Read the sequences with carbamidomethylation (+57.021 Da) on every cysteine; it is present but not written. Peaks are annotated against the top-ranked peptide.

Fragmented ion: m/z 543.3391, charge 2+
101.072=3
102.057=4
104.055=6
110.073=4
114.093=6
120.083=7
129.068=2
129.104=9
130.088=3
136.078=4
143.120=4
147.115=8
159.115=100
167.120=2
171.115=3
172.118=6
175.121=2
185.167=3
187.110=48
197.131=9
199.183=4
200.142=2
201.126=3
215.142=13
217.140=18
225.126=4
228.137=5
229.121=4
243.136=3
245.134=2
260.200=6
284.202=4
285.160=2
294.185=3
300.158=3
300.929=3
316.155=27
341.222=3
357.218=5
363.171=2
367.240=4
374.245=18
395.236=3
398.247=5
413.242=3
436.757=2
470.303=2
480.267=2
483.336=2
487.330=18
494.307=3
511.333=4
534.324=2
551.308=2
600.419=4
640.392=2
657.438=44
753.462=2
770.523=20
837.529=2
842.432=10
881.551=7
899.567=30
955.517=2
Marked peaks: 102.057 = imm(E), 129.104 = y1-H2O, 130.088 = y1-NH3, 143.120 = IG-CO internal, 147.115 = y1, 159.115 = a2, 171.115 = IG internal, 187.110 = b2, 200.142 = IN-CO internal, 201.126 = VE-CO internal, 215.142 = EI-CO internal, 225.126 = EI-H2O internal, 228.137 = IN internal, 229.121 = VE internal, 243.136 = EI internal, 260.200 = y2, 284.202 = IGL internal, 300.158 = EIG internal, 316.155 = b3, 341.222 = LIN internal, 357.218 = y3-NH3, 374.245 = y3, 398.247 = GLIN internal, 413.242 = EIGL internal, 470.303 = y4-NH3, 487.330 = y4, 600.419 = y5, 657.438 = y6, 770.523 = y7, 881.551 = y8-H2O, 899.567 = y8
Rank 1: SVEIGLINLK - firm
Elemental formula: C49H88N12O15 | Calculated mass: 1084.6492 Da | Bonds covered: 8 of 9 | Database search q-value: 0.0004 | Protein: Sugar phosphate isomerase/epimerase (RAK27_01720, A0AAW9JP67) | Position in protein: 231-240 | Taxon: Carnobacterium maltaromaticum | Neutral mass: 1084.664 Da | Order not shown by the fragments: S1-V2

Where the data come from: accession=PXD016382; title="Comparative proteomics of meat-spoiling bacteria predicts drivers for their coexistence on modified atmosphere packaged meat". Sample details: material: bacterial cells; medium: meat simulation medium; time: exponential growth phase. Digest: trypsin. MS2 spectra: HCD, acquired on Q Exactive HF-X.